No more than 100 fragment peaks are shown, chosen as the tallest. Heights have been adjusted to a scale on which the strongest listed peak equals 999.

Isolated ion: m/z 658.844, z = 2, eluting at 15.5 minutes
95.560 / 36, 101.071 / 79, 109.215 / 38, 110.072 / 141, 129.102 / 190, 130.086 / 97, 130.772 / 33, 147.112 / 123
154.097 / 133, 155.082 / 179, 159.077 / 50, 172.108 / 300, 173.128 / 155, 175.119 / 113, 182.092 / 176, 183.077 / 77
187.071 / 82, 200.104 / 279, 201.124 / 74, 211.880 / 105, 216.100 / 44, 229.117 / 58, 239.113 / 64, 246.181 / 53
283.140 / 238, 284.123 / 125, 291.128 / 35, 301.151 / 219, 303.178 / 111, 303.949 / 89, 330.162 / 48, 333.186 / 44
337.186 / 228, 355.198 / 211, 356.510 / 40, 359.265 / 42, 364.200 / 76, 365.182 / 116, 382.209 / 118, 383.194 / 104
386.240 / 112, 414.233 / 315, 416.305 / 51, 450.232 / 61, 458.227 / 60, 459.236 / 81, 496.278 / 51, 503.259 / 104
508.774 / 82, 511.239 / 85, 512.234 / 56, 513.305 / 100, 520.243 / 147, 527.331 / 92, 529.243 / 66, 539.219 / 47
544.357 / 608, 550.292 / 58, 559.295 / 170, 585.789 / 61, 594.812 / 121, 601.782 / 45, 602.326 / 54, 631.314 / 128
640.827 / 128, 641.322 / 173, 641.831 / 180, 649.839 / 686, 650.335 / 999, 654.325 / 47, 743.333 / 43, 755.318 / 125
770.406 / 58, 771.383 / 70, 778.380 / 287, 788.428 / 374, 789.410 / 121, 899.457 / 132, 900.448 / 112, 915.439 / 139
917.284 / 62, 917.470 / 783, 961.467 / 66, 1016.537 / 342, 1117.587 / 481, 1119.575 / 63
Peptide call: QATVEEDQRIK
Confidence in the match: 99%
Mods: none | Calculated monoisotopic mass: 1315.6732 Da | Intensity explained: 64% | Bond coverage: 9 of 10 | Protein: Titin (Ttn, A2ASS6) | Position in protein: 33770-33780 | Protein's organism: Mus musculus
Assignments: [(650.335, "precursor-NH3++"), (917.470, "y7+"), (649.839, "precursor-H2O++"), (544.357, "y4+"), (1117.587, "y9+"), (788.428, "y6+"), (1016.537, "y8+"), (172.108, "a2+"), (200.104, "b2+"), (283.140, "b3-H2O+"), (301.151, "b3+"), (129.102, "y1-H2O+"), (182.092, "b2-H2O+"), (559.295, "y9++"), (173.128, "internal TV-CO"), (520.243, "b9-H2O++"), (899.457, "y7-H2O+"), (755.318, "b7-H2O+"), (284.123, "b3-NH3+"), (147.112, "y1+"), (594.812, "y10++"), (382.209, "b4-H2O+"), (900.448, "y7-NH3+"), (383.194, "b4-NH3+"), (130.086, "y1-NH3+"), (527.331, "y4-NH3+"), (508.774, "y8++"), (459.236, "y7++"), (101.071, "a1+"), (183.077, "b2-NH3+"), (201.124, "internal TV"), (529.243, "b9++"), (450.232, "y7-H2O++"), (585.789, "b10++"), (770.406, "y6-H2O+"), (550.292, "y9-H2O++"), (229.117, "internal VE"), (512.234, "b5-NH3+"), (416.305, "y3+")]

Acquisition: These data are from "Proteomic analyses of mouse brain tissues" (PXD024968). The sample under study is from Mus musculus. Digest: trypsin. Acquisition: HCD on Q Exactive HF.